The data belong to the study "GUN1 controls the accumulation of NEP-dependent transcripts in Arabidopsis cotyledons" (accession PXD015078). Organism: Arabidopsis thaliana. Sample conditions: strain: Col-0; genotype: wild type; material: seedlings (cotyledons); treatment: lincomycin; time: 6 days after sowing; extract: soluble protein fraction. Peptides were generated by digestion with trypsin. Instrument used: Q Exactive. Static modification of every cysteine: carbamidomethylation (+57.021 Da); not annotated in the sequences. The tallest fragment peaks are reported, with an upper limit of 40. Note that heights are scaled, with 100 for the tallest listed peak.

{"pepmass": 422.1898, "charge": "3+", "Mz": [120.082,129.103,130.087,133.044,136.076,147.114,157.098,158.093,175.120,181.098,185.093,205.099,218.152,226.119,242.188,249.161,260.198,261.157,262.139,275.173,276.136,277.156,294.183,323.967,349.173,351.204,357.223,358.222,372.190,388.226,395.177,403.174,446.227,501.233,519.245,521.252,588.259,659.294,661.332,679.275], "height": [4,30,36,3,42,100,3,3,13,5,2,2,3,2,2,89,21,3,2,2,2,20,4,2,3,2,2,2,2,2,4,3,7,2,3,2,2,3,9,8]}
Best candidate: KGQCNACPSDK - 0.90
Mods: only the fixed ones
Elemental formula: C48H81N17O19S2
Theoretical neutral mass: 1263.5336 Da
Explained intensity: 41%
Cleavages seen: 6 of 10
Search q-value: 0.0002
Source protein: EP1-like glycoprotein 3 (At1g78850, Q9ZVA4)
Position in protein: 329-339
Neutral mass: 1263.548 Da
Labelled peaks:
147.11,y1
262.14,y2
349.17,y3
446.23,y4
588.26,b5
659.29,b6
129.10,y1-18
130.09,y1-17
133.04,immonium C(cam)